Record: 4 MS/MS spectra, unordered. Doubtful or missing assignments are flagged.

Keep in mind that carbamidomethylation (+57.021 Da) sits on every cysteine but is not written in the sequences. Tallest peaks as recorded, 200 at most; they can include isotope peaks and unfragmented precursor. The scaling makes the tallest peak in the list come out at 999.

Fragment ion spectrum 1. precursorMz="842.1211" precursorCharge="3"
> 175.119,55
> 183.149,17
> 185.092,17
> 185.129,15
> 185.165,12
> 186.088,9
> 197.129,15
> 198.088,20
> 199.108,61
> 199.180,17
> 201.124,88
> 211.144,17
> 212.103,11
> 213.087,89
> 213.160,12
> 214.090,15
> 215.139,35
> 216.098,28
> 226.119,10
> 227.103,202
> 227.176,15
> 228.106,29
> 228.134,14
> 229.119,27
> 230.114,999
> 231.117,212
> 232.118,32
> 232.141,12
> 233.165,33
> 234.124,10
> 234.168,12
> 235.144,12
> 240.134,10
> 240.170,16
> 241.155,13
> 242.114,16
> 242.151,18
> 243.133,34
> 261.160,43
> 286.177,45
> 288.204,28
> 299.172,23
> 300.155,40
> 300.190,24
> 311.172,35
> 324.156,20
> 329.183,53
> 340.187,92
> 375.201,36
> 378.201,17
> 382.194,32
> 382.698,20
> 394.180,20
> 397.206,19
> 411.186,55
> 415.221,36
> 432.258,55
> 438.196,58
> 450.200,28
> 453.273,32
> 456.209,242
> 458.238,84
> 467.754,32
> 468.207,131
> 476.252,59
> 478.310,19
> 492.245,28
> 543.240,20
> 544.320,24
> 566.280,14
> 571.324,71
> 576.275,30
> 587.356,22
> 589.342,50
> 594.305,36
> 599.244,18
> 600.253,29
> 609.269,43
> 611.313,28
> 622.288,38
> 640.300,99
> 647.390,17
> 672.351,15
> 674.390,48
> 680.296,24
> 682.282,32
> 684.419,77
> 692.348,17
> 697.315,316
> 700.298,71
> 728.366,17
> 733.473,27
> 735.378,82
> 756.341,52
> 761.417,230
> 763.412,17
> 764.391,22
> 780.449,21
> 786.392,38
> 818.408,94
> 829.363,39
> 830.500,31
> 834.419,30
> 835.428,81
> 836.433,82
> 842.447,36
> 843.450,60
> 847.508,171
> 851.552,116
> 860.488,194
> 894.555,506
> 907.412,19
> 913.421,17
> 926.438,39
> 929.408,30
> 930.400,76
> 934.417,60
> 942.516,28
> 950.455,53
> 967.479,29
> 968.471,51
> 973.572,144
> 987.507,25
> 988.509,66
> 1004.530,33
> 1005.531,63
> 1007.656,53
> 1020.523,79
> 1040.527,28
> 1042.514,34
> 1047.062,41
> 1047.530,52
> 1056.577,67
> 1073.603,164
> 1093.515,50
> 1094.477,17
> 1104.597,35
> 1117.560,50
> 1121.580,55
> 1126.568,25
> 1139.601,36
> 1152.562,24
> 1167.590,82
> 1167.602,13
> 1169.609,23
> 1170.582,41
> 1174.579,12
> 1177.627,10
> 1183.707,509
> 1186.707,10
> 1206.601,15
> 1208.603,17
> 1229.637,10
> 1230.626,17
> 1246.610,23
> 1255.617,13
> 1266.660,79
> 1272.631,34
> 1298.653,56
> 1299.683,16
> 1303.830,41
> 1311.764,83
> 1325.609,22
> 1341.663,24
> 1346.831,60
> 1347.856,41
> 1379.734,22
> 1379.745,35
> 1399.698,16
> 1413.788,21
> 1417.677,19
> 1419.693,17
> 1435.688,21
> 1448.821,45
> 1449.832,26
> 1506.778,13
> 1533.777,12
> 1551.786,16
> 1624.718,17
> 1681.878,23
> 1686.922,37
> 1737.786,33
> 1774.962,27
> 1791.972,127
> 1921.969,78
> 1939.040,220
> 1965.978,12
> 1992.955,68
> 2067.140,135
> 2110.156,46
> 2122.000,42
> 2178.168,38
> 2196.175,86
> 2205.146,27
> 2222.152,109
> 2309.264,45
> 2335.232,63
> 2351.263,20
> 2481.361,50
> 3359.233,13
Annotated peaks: 175.119 -> y1; 232.141 -> y2; 286.177 -> b3; 300.190 -> internal-LVS; 329.183 -> y6-17^2+; 397.206 -> b4-18; 415.221 -> b4; 432.258 -> y4; 647.390 -> y12-18^2+; 674.390 -> y6; 761.417 -> y7; 860.488 -> y8; 973.572 -> y9; 1047.062 -> b18^2+; 1183.707 -> y11; 1311.764 -> y12; 1341.663 -> b11; 1448.821 -> y13; 1449.832 -> y13 isotope; 1533.777 -> b13-18; 1551.786 -> b13; 1686.922 -> y15-18; 1774.962 -> y16-17; 1791.972 -> y16; 1939.040 -> y17; 2110.156 -> y18; 2222.152 -> y19-17; 2335.232 -> y20-17
Best candidate: TALEK[+43.0058]FSQQHQPLLVSLESLGR - 0.85
Mods: carbamylation on K5 | Source protein: Phosphate-specific transport system accessory protein PhoU (phoU, O32488)

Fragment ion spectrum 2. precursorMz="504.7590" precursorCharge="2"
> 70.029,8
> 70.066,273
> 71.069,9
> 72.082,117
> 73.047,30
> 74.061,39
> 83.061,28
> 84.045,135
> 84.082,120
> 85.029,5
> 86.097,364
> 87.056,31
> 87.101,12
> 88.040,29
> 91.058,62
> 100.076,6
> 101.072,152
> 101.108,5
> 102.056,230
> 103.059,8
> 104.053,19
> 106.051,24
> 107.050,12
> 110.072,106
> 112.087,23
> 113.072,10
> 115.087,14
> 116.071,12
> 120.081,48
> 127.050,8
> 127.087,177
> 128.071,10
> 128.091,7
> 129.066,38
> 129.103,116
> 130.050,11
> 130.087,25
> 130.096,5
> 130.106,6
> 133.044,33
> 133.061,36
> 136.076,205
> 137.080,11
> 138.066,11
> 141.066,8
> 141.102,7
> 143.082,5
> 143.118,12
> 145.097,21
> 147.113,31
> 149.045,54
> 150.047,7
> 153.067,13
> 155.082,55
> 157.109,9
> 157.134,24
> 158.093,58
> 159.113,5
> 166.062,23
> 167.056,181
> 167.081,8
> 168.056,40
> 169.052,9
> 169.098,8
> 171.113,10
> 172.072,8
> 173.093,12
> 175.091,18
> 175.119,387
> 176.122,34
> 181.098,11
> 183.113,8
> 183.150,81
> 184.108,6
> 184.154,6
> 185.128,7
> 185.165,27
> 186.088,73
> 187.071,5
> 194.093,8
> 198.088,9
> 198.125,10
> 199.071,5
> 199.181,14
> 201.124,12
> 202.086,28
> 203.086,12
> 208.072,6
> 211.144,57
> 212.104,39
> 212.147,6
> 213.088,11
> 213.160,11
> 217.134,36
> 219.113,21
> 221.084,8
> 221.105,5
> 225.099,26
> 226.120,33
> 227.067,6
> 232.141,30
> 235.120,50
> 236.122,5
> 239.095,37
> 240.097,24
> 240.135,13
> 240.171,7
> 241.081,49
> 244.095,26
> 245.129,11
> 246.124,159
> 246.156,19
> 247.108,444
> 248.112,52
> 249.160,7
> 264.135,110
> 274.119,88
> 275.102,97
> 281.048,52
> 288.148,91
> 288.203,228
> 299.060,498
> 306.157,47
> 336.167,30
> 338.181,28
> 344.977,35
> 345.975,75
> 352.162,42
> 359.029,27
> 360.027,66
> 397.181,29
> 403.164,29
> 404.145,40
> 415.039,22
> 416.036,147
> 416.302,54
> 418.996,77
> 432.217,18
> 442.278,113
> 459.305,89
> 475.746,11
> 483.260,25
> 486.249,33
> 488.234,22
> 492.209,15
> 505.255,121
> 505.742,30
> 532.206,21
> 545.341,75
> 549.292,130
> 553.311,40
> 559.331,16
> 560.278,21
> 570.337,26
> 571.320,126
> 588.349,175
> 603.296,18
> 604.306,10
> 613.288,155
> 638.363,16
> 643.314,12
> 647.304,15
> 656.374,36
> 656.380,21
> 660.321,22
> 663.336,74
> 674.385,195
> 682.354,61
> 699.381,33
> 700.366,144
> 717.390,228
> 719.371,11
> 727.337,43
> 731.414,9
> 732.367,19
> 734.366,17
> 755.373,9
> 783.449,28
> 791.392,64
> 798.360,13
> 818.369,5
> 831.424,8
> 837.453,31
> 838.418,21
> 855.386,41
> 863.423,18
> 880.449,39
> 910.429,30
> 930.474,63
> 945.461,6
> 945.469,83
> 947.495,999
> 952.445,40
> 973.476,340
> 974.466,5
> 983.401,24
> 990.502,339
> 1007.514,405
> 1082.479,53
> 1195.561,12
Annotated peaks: 84.045 -> imm. E-18; 86.097 -> imm. L/I; 87.101 -> imm. L/I isotope; 101.072 -> a1; 102.056 -> imm. E; 103.059 -> imm. E isotope; 112.087 -> imm. R-17; 136.076 -> imm. Y; 137.080 -> imm. Y isotope; 157.109 -> y1-18; 158.093 -> y1-17; 175.119 -> y1; 176.122 -> y1 isotope; 264.135 -> a2; 274.119 -> b2-18; 275.102 -> b2-17; 288.203 -> y2; 403.164 -> b3-18; 404.145 -> b3-17; 432.217 -> y6-17^2+; 442.278 -> y3-17; 459.305 -> y3; 532.206 -> b4-18; 570.337 -> y4-18; 571.320 -> y4-17; 588.349 -> y4; 699.381 -> y5-18; 700.366 -> y5-17; 717.390 -> y5; 863.423 -> y6-17; 880.449 -> y6
Best candidate: QYEEK[+43.0058]IR - 0.90
Mods: carbamylation on K5 | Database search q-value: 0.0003 | Source protein: Glucosamine-6-phosphate deaminase (nagB, A0A7H8UJ96)

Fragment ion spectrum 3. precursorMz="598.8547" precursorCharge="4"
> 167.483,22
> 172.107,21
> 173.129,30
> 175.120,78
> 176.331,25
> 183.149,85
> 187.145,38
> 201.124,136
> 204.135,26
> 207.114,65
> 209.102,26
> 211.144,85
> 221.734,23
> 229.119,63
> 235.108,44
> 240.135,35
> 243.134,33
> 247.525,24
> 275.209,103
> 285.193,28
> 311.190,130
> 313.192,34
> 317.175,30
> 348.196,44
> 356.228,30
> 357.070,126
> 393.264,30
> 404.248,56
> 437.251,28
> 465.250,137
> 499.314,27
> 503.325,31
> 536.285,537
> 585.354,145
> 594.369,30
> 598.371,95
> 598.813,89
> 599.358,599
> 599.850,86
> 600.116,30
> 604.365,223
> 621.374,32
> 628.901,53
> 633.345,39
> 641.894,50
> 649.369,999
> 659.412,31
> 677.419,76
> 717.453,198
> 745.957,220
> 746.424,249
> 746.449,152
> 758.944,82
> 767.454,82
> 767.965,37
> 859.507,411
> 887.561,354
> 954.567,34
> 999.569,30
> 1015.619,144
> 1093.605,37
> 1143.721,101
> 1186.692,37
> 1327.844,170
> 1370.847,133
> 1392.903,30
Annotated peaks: 183.149 -> internal-IP-28; 201.124 -> a2; 207.114 -> internal-YA-28; 209.102 -> internal-HA; 211.144 -> internal-IP; 229.119 -> b2; 235.108 -> internal-YA; 275.209 -> y2; 285.193 -> internal-IK[+43.0058]; 348.196 -> internal-LYA; 356.228 -> internal-AIK[+43.0058]; 404.248 -> y3; 437.251 -> a4; 465.250 -> b4; 499.314 -> y9-18^2+; 503.325 -> y4; 536.285 -> b5; 585.354 -> y10-17^2+; 604.365 -> y5; 621.374 -> a6; 641.894 -> y11-17^2+; 649.369 -> b6; 677.419 -> y12-17^2+; 717.453 -> y6; 746.424 -> b7; 758.944 -> y13-17^2+; 767.454 -> y13^2+; 859.507 -> b8; 887.561 -> y8; 1015.619 -> y9; 1093.605 -> b10; 1370.847 -> y12
Best candidate: DLVHAIPLYAIK[+43.0058]QGLLTVEKK - 0.60

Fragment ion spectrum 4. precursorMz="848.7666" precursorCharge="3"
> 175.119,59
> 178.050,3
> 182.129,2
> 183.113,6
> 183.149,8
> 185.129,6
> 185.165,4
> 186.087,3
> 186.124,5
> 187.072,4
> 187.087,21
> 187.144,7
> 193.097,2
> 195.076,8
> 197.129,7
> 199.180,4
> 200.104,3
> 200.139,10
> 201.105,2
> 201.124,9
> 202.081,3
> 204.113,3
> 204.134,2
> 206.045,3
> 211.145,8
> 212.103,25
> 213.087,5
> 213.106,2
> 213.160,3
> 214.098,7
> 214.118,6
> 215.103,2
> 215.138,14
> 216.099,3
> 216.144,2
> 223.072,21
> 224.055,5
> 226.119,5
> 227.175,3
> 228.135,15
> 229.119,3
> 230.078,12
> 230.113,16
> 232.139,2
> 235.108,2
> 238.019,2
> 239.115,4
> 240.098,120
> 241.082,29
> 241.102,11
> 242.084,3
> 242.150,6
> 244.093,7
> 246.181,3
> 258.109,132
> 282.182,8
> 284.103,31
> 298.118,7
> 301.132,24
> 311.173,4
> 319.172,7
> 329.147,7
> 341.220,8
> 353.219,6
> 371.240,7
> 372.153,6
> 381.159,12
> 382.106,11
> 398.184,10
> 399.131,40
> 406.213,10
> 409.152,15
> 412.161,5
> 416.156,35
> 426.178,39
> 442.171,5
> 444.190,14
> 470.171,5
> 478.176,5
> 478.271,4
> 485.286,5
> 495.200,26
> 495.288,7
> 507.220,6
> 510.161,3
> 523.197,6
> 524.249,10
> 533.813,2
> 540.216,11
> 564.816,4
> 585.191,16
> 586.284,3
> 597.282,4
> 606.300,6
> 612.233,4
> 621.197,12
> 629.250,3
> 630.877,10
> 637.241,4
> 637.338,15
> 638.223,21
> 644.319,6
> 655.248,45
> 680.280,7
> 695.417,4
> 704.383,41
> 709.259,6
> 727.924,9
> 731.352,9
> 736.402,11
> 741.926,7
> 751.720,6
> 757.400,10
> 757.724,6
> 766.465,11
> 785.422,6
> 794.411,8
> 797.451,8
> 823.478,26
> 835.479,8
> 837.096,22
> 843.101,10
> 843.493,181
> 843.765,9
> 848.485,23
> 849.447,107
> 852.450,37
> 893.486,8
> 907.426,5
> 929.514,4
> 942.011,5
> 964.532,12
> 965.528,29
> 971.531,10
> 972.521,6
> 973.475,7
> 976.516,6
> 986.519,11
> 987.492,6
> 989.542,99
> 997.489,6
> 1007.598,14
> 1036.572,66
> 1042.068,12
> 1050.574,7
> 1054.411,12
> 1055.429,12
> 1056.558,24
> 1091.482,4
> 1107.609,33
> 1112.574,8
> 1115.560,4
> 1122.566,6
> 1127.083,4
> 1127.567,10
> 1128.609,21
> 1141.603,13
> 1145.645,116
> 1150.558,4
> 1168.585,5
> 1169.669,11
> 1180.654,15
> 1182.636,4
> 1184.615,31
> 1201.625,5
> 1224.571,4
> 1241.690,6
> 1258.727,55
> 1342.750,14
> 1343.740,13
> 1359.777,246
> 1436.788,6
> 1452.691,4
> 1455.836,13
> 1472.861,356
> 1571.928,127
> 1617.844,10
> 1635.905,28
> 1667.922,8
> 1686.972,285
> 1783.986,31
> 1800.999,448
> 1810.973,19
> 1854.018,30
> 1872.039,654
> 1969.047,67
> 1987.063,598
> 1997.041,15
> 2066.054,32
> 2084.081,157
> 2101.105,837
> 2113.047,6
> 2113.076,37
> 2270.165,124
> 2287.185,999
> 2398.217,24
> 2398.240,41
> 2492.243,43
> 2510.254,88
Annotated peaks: 175.119 -> y1; 185.165 -> internal-VL-28; 186.124 -> internal-NV-28; 187.072 -> internal-DA; 187.144 -> internal-LT-28; 197.129 -> internal-LT-18; 202.081 -> internal-ND-28; 213.160 -> internal-VL; 214.118 -> internal-NV; 215.138 -> internal-LT; 216.144 -> internal-LT isotope; 230.078 -> internal-ND; 230.113 -> a2; 240.098 -> b2-18; 241.082 -> b2-17; 241.102 -> b2-18 isotope; 242.084 -> b2-17 isotope; 258.109 -> b2; 301.132 -> internal-WN; 319.172 -> y5^2+; 329.147 -> internal-N[+0.9840]NV; 353.219 -> internal-PGVV; 371.240 -> internal-TLR; 416.156 -> internal-WND; 426.178 -> b3-18; 444.190 -> b3; 507.220 -> y4-17; 524.249 -> y4; 540.216 -> b4-18; 564.816 -> y10-17^2+; 637.338 -> y5; 655.248 -> b5-18; 727.924 -> y13-18^2+; 736.402 -> y6; 843.493 -> y15^2+; 971.531 -> y9-18; 972.521 -> y9-17; 989.542 -> y9; 1128.609 -> y10-17; 1145.645 -> y10; 1258.727 -> y11; 1342.750 -> y12-17; 1359.777 -> y12; 1455.836 -> y13-17; 1472.861 -> y13; 1571.928 -> y14; 1783.986 -> y16-17; 1800.999 -> y16; 1854.018 -> y17-18; 1872.039 -> y17; 1969.047 -> y18-18; 1987.063 -> y18; 2084.081 -> y19-17; 2101.105 -> y19; 2270.165 -> y20-17; 2287.185 -> y20; 2398.217 -> y21-17
Best candidate: EQWNDAN[+0.9840]NVLTLRPGVVIGYER - 0.95
Mods: deamidation on N7

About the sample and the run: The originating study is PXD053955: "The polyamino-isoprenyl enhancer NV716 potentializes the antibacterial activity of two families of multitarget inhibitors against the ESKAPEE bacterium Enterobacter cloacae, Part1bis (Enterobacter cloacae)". Biological source: Enterobacter cloacae. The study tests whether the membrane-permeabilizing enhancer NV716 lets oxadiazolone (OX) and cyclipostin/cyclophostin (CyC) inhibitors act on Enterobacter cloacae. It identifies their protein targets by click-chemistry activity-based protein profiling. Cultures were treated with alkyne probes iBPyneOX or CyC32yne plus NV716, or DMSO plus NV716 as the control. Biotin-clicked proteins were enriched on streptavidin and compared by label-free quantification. Cells treated overnight with probe plus NV716 were bead-lysed, clicked to desthiobiotin-PEG3-azide and enriched on streptavidin. Proteins ran briefly into a NuPAGE gel and were trypsin digested. LC-MS/MS ran on a Q Exactive Plus with HCD, label-free quantification. The protease used was trypsin. Instrument used: Q Exactive Plus. Where isotope peaks gave a fragment's charge, it was converted to its singly charged m/z.